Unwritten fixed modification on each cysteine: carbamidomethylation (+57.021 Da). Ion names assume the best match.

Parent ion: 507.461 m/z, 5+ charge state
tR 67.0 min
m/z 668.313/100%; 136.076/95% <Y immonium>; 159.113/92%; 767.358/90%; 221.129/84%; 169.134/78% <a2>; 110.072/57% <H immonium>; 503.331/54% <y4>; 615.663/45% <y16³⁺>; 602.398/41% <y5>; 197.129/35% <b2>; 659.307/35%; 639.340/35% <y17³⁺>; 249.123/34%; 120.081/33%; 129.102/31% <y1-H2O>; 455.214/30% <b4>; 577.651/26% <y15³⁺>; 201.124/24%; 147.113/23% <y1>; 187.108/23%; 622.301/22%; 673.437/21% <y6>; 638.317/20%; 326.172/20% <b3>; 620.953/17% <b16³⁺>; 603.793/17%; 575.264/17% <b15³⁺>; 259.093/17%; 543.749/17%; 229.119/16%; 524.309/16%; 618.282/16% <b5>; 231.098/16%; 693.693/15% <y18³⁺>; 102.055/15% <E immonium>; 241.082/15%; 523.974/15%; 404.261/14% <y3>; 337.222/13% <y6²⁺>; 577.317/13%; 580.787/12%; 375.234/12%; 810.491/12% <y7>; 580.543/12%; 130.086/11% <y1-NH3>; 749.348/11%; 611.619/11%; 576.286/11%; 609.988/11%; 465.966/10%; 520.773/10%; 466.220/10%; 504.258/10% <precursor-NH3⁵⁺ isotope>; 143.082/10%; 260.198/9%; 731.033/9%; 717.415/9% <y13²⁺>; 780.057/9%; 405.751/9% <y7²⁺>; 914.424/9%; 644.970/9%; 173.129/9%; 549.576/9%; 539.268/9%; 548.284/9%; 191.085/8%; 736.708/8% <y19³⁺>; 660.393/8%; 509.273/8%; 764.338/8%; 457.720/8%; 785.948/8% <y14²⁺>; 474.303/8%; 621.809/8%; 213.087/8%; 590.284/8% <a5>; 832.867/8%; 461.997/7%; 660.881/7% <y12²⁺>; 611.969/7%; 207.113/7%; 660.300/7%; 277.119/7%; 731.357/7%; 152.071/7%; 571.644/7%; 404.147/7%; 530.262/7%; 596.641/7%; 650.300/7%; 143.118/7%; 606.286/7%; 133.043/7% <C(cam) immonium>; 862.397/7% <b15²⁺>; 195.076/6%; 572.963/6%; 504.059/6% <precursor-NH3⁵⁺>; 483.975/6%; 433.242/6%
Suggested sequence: PVEEYANCHLARAPN[Deamidated]HAVVTRK (confidence 0.98)
Elemental formula: C109H173N35O33S
Theoretical neutral mass: 2532.2656 Da
Intensity explained: 42%
Bonds covered: 15 of 21
From protein: Serotransferrin (TF, P02787)
Protein positions: 589-610
Order not fixed by the main ion series: P1-V2, A11-N15, T20-R21

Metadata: The sample derives from Homo sapiens. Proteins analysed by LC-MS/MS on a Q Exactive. Conditions of this sample: method: Q Exactive, LC-MS/MS. The peptides come from proteins digested with trypsin. Fragmentation by HCD.